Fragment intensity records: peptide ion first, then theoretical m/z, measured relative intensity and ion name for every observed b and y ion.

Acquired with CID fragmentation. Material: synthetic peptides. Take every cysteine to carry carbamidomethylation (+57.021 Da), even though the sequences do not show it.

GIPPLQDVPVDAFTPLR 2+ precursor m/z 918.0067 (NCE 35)
(268.166,1)(b3) (365.218,1)(b4) (385.256,1)(y3) (459.756,1)(y8^2) (478.302,1)(b5)
(486.303,1)(y4) (508.282,1)(y9^2) (606.361,1)(b6) (615.330,1)(y11^2) (633.372,1)(y5)
(679.359,1)(y12^2) (704.409,1)(y6) (721.388,1)(b7) (784.428,1)(y14^2) (819.436,1)(y7)
(820.456,3)(b8) (832.954,100)(y15^2) (889.496,2)(y16^2) (1015.557,5)(y9) (1016.578,2)(b10)
(1114.625,1)(y10) (1131.604,1)(b11) (1202.642,1)(b12) (1229.652,1)(y11) (1349.710,1)(b13)
(1357.711,1)(y12) (1450.758,1)(b14) (1567.848,1)(y14) (1660.895,1)(b16) (1664.901,1)(y15)

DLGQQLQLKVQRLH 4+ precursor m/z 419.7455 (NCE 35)
(135.084,1)(y2^2) (142.425,1)(y3^3) (185.112,1)(y4^3) (218.134,1)(y5^3) (229.118,24)(b2)
(269.161,1)(y2) (277.164,1)(y4^2) (286.140,2)(b3) (298.527,1)(y7^3) (414.198,1)(b4)
(421.595,1)(y10^3) (425.262,1)(y3) (464.281,6)(y11^3) (483.288,100)(y12^3) (520.983,2)(y13^3)
(542.257,5)(b5) (553.320,2)(y4) (562.327,1)(b10^2) (567.859,8)(y9^2) (626.356,1)(b11^2)
(631.888,19)(y10^2) (652.389,2)(y5) (655.341,1)(b6) (704.407,1)(b12^2) (724.428,1)(y12^2)
(760.949,1)(b13^2) (780.484,1)(y6) (783.400,1)(b7) (893.568,1)(y7) (896.484,1)(b8)
(1021.627,1)(y8) (1024.579,1)(b9)

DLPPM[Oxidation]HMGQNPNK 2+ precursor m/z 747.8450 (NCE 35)
(229.118,1)(b2) (261.156,1)(y2) (326.171,1)(b3) (354.163,1)(b6^2) (358.208,2)(y3)
(423.224,1)(b4) (448.194,6)(b8^2) (463.219,5)(y8^2) (472.251,1)(y4) (512.223,1)(b9^2)
(536.737,1)(y9^2) (569.244,2)(b10^2) (570.259,2)(b5) (585.263,3)(y10^2) (600.310,3)(y5)
(633.790,100)(y11^2) (657.331,4)(y6) (674.792,3)(b12^2) (690.332,44)(y12^2) (707.318,3)(b6)
(788.372,1)(y7) (838.359,1)(b7) (895.380,1)(b8) (925.431,2)(y8) (1023.439,1)(b9)
(1072.466,1)(y9) (1137.482,1)(b10) (1169.519,5)(y10) (1234.534,1)(b11) (1266.572,1)(y11)
(1348.577,1)(b12) (1379.656,1)(y12)